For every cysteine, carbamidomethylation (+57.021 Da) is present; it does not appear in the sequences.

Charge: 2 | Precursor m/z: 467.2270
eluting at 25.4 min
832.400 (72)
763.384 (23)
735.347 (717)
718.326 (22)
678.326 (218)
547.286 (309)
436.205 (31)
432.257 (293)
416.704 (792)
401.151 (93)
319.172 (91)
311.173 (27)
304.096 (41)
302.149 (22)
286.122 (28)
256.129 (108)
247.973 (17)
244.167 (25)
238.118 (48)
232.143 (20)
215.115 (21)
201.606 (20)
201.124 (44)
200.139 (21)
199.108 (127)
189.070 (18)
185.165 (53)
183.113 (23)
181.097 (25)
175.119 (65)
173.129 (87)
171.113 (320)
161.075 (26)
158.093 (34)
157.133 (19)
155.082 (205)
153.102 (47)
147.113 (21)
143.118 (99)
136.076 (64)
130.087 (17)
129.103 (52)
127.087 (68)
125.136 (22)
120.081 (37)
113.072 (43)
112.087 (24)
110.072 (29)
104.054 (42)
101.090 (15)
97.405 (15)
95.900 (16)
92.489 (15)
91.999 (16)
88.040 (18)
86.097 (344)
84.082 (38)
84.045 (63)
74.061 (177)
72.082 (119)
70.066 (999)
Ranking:
1) TPGMDLSGR (confidence 99%)
Formula: C37H64N12O14S
Calculated mass: 932.4386 Da
Precursor mass error: +0.9 ppm
Backbone bonds with an ion: 8 of 8
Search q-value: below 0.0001
Observed mass: 932.439 Da
Order taken from the database: none
Ions assigned:
832.400 (72) [y8]
763.384 (23) [unassigned]
735.347 (717) [y7]
718.326 (22) [y7-NH3]
678.326 (218) [y6]
547.286 (309) [y5]
436.205 (31) [unassigned]
432.257 (293) [y4]
416.704 (792) [y8(2+)]
401.151 (93) [internal-PGMD]
319.172 (91) [y3]
311.173 (27) [unassigned]
304.096 (41) [internal-GMD]
302.149 (22) [y3-NH3]
286.122 (28) [internal-PGM]
256.129 (108) [b3]
247.973 (17) [unassigned]
244.167 (25) [unassigned]
238.118 (48) [b3-H2O]
232.143 (20) [y2]
215.115 (21) [y2-NH3]
201.606 (20) [unassigned]
201.124 (44) [internal-LS]
200.139 (21) [unassigned]
199.108 (127) [b2]
189.070 (18) [internal-GM]
185.165 (53) [unassigned]
183.113 (23) [internal-LS-H2O]
181.097 (25) [b2-H2O]
175.119 (65) [y1]
173.129 (87) [internal-LS-CO]
171.113 (320) [a2]
161.075 (26) [internal-GM-CO]
158.093 (34) [y1-NH3]
157.133 (19) [unassigned]
155.082 (205) [internal-PG]
153.102 (47) [unassigned]
147.113 (21) [unassigned]
143.118 (99) [unassigned]
136.076 (64) [unassigned]
130.087 (17) [unassigned]
129.103 (52) [unassigned]
127.087 (68) [internal-PG-CO]
125.136 (22) [unassigned]
120.081 (37) [unassigned]
113.072 (43) [unassigned]
112.087 (24) [immonium R-NH3]
110.072 (29) [unassigned]
104.054 (42) [immonium M]
101.090 (15) [unassigned]
97.405 (15) [unassigned]
95.900 (16) [unassigned]
92.489 (15) [unassigned]
91.999 (16) [unassigned]
88.040 (18) [immonium D]
86.097 (344) [immonium L/I]
84.082 (38) [unassigned]
84.045 (63) [unassigned]
74.061 (177) [a1]
72.082 (119) [unassigned]
70.066 (999) [immonium P]

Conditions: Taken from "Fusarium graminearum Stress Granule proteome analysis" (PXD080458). Origin (species): Fusarium graminearum. Digest: trypsin. Spectra were acquired on Q Exactive.